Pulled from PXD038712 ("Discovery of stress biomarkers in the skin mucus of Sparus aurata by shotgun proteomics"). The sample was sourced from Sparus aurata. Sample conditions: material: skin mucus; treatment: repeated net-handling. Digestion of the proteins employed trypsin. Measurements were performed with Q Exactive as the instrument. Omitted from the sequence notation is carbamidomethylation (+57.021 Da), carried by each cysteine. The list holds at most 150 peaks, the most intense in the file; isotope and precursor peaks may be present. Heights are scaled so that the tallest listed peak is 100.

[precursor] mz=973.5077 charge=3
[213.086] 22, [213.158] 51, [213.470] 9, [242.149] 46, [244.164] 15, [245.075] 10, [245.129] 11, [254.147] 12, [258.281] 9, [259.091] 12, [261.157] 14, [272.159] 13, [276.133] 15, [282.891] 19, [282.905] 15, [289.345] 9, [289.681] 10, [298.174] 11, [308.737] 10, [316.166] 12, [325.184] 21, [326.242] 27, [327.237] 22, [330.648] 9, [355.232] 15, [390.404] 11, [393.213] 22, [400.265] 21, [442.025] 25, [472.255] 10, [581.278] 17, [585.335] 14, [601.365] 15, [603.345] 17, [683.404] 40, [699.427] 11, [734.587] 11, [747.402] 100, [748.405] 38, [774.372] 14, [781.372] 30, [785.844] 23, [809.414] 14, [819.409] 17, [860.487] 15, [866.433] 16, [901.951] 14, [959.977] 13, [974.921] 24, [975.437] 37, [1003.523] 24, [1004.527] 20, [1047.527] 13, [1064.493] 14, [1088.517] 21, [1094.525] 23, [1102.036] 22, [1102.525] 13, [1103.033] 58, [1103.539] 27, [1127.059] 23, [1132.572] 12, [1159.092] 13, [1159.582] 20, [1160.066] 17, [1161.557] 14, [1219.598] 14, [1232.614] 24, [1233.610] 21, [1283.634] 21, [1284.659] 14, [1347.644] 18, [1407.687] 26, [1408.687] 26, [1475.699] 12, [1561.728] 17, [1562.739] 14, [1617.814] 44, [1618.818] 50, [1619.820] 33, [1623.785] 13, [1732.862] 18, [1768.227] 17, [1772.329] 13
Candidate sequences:
1. LAGLTFITNANANPLSSTETCTAAVRPK (90%)
Mods: only the fixed ones
Chemical formula: C125H208N36O42S
Calculated monoisotopic mass: 2917.4968 Da
Error: +1.5 ppm
Cleavages seen: 12 of 27
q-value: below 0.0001
From protein: Complement component 5 (c5, A0A671TKG8)
Position in protein: 651-678
Residues whose order the peaks leave open: L1-G3, T5-F6, T8-N11, P14-L15, S16-T18, T20-V25, P27-K28
Matched peaks: 244.164 [y2 +PK]; 400.265 [y3 +R]; 1003.523 [y9]; 1132.572 [y10 +E]; 1407.687 [y13 +SST]; 1617.814 [y15 +PL]; 809.414 [y15 2+]; 866.433 [y16 2+ +N]; 901.951 [y17 2+ +A]; 1102.036 [y21 2+]; 242.149 [b3 +LAG]; 355.232 [b4 +L]; 603.345 [b6 +TF]; 585.335 [b6-H2O]; 1284.659 [b13-NH3]; 327.237 [a4]; 254.147 [int. GLT-H2O]; 272.159 [int. GLT]; 298.174 [int. PLS]; 325.184 [int. NPL]; 1004.527 [y9 isotope]; 1408.687 [y13 isotope]; 1618.818 [y15 isotope]; 1619.820 [y15 2nd isotope]